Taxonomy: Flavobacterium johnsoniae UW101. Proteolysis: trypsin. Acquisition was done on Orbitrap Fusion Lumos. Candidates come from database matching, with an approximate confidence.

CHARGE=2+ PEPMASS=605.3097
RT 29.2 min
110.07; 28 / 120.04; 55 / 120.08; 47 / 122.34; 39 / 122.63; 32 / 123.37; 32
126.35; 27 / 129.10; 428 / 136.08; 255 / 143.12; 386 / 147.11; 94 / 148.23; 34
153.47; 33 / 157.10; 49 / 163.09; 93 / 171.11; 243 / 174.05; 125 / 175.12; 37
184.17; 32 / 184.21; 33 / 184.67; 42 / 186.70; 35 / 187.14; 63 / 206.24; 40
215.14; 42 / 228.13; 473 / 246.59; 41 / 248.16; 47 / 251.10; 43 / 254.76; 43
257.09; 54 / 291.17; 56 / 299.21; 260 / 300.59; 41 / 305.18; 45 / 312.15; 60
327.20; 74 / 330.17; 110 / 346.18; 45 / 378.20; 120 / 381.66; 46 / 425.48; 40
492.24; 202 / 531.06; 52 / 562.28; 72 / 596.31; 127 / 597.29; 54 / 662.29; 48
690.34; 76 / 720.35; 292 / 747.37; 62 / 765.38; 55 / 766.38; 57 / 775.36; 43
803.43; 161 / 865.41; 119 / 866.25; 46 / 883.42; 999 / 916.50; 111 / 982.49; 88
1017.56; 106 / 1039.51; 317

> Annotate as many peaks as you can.
129.10 y1-18; 136.08 Y immonium; 143.12 a2; 147.11 y1; 157.10 int. GV; 171.11 b2; 228.13 b3; 291.17 y3; 299.21 a4; 327.20 b4; 378.20 y4; 492.24 y5; 596.31 prec-18^2; 720.35 y7; 865.41 y8-18; 883.42 y8; 982.49 y9; 1039.51 y10

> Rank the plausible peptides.
GLGVYDINSGSK (almost certain)

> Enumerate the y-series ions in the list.
y1, y3, y4, y5, y7, y8, y9 and y10.

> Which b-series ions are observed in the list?
b2, b3 and b4.